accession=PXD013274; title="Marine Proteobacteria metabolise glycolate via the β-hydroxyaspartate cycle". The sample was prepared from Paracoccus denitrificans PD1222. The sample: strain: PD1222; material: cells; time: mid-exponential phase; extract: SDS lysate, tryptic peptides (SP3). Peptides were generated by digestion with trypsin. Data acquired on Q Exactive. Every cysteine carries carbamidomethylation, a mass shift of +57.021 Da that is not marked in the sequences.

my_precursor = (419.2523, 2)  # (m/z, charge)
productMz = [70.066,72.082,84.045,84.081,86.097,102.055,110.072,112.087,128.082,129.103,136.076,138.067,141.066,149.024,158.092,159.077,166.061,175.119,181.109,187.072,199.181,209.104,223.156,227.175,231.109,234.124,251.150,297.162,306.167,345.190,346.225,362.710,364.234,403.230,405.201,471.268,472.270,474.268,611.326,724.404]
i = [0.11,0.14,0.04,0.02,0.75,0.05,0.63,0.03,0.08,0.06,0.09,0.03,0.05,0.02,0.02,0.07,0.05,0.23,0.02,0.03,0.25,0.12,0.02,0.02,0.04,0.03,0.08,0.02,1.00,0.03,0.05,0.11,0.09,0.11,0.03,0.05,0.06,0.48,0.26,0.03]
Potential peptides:
1. LLHAVER, probability 98%
Elemental formula: C37H64N12O10; Theoretical neutral mass: 836.4868 Da; Cleavages seen: 5 of 6; Order not shown by the fragments: V5-E6
Peak assignments: 175.119 -> y1 | 403.230 -> y3 | 474.268 -> y4 | 611.326 -> y5 | 306.167 -> y5++ | 724.404 -> y6 | 362.710 -> y6++ | 227.175 -> b2 | 364.234 -> b3 | 158.092 -> y1-NH3 | 297.162 -> y5-H2O++ | 346.225 -> b3-H2O | 199.181 -> a2 | 181.109 -> internal HA-CO | 209.104 -> internal HA | 223.156 -> internal LH-CO | 251.150 -> internal LH | 72.082 -> imm. V | 84.045 -> imm. E-H2O | 86.097 -> imm. L/I | 102.055 -> imm. E | 110.072 -> imm. H | 112.087 -> imm. R-NH3